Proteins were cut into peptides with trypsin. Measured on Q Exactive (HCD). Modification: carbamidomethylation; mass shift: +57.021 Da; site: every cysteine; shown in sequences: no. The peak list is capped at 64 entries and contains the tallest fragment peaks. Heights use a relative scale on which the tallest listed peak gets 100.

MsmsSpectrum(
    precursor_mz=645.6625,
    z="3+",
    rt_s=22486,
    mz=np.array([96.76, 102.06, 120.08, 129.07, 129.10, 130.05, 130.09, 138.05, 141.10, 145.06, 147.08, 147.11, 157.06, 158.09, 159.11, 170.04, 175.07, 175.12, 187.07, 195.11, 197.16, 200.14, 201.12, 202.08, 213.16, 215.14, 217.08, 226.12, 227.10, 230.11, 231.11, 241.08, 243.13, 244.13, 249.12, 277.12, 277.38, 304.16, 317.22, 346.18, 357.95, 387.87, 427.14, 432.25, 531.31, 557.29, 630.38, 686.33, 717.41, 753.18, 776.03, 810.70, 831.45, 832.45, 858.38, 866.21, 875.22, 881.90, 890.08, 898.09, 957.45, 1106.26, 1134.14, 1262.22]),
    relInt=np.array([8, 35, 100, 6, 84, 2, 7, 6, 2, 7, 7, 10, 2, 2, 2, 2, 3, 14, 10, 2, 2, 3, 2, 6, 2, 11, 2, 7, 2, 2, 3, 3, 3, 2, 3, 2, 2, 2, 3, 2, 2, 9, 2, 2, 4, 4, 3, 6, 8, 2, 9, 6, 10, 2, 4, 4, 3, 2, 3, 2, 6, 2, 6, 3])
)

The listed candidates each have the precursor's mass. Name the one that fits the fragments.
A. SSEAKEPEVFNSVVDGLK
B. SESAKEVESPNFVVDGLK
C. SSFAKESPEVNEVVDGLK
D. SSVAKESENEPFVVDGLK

Best fit: A
Matched fragment ions of the b and y series: 11 for A, 7 for B, 7 for C and 7 for D.

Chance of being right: 99%
Fragment assignments: Imm-F at 120.08 | y1-H2O at 129.10 | Imm-E at 102.06 | y8 at 831.45 | y1 at 147.11 | y7 at 717.41 | a2 at 147.08 | y1-NH3 at 130.09 | b9 at 957.45 | y5 at 531.31 | b8 at 858.38 | b2 at 175.07 | y3 at 317.22 | y6 at 630.38 | y4 at 432.25 | y3++ at 159.11 | b2-H2O at 157.06